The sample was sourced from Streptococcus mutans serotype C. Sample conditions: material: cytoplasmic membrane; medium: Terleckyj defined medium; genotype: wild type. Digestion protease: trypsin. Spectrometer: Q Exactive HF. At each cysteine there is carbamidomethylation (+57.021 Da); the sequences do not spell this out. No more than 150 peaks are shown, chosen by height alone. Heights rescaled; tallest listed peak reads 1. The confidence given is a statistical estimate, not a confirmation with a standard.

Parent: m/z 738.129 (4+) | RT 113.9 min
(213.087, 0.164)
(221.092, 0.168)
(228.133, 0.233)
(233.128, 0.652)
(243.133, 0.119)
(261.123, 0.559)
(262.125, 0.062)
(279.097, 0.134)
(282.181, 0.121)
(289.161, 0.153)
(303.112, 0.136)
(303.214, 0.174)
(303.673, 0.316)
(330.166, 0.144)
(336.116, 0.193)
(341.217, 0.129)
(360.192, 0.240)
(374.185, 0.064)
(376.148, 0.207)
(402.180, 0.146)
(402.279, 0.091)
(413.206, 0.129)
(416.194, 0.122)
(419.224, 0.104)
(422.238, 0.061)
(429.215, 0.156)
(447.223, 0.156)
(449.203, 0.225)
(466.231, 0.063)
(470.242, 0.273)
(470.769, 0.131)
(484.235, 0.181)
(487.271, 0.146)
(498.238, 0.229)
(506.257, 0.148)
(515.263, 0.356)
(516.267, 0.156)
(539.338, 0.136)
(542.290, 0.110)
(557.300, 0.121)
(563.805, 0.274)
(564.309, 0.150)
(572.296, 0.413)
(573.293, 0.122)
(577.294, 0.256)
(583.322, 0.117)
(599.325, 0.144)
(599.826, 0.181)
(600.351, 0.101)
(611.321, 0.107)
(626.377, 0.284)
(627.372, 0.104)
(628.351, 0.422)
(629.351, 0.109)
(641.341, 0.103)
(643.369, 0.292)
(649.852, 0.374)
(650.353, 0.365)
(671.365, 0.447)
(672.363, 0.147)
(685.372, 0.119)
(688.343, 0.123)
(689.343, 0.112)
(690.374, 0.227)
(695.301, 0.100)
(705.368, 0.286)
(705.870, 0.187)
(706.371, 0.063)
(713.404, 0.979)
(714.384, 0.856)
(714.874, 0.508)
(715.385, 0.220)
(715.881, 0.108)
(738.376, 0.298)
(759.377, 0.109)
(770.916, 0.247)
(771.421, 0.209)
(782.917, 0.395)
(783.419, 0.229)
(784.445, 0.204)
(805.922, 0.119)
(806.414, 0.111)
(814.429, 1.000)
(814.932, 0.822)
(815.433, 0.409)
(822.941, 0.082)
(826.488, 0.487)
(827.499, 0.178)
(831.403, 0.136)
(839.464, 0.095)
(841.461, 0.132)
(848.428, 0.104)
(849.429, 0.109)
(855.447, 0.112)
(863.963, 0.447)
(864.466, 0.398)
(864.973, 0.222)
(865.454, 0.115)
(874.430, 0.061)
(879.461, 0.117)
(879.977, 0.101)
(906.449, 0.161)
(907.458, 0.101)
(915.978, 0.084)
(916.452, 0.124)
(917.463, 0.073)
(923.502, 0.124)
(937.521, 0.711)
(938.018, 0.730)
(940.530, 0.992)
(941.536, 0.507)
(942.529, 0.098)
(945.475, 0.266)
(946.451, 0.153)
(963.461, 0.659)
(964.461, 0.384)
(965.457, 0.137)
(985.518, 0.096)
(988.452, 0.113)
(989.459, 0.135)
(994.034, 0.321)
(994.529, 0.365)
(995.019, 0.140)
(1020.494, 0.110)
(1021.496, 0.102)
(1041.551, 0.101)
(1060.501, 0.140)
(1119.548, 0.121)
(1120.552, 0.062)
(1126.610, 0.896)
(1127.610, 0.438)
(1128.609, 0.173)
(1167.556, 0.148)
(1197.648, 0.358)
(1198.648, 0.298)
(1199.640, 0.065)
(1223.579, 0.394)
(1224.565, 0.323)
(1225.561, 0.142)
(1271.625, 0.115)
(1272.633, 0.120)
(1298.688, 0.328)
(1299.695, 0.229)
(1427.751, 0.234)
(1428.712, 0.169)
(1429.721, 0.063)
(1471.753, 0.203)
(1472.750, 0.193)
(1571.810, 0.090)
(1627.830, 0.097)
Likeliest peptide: LGMNVLGYDPYVSIETAWNISSHVKR (0.99)
Molecular formula: C133H205N35O39S
Share of listed intensity explained: 65%
Cleavages seen: 21 of 25
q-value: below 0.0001
Protein match: D-3-phosphoglycerate dehydrogenase (IGS65_000500, A0AAX1K2S6)
Residues: 158-183
Organism: Streptococcus mutans
Identified fragments: 213.087 = internal DP, 221.092 = internal GY, 228.133 = internal NI, 233.128 = internal PY-28, 243.133 = internal IE, 261.123 = internal PY, 262.125 = internal PY M+1, 279.097 = internal YD, 303.112 = internal GMN, 303.214 = y2, 330.166 = internal SIE, 336.116 = internal GYD, 360.192 = internal PYV, 376.148 = internal YDP, 402.180 = internal GMNV, 402.279 = y3, 416.194 = b4, 447.223 = internal PYVS, 449.203 = internal LGYD, 470.769 = y8^2, 487.271 = a5, 498.238 = b5-17, 515.263 = b5, 516.267 = b5 M+1, 539.338 = y4, 563.805 = y9^2, 564.309 = y9^2 M+1, 599.325 = y10^2, 599.826 = y10^2 M+1, 600.351 = a6, 611.321 = b6-17, 626.377 = y5, 628.351 = b6, 629.351 = b6 M+1, 641.341 = y11-17^2, 649.852 = y11^2, 650.353 = y11^2 M+1, 685.372 = b7, 705.368 = y12-18^2, 705.870 = y12-18^2 M+1, 706.371 = y12-18^2 M+2, 713.404 = y6, 714.384 = y12^2, 770.916 = y13^2, 771.421 = y13^2 M+1, 805.922 = y14-17^2, 814.429 = y14^2, 814.932 = y14^2 M+1, 815.433 = y14^2 M+2, 826.488 = y7, 827.499 = y7 M+1, 831.403 = b8-17, 848.428 = b8, 849.429 = b8 M+1, 855.447 = y15-17^2, 863.963 = y15^2, 864.466 = y15^2 M+1, 864.973 = y15^2 M+2, 923.502 = y8-17, 940.530 = y8, 941.536 = y8 M+1, 946.451 = b9-17, 963.461 = b9, 964.461 = b9 M+1, 965.457 = b9 M+2, 985.518 = y17-17^2, 994.034 = y17^2, 994.529 = y17^2 M+1, 1060.501 = b10, 1126.610 = y9, 1127.610 = y9 M+1, 1128.609 = y9 M+2, 1197.648 = y10, 1198.648 = y10 M+1, 1223.579 = b11, 1298.688 = y11, 1299.695 = y11 M+1, 1427.751 = y12, 1627.830 = y14
Apparently also in the isolation window: GVEQILNQYFNSELASGNTK, 3+, precursor 738.03. Ions: 419.224 = y4, 506.257 = y5, 577.294 = y6, 690.374 = y7, 906.449 = y9, 1020.494 = y10, 1167.556 = y11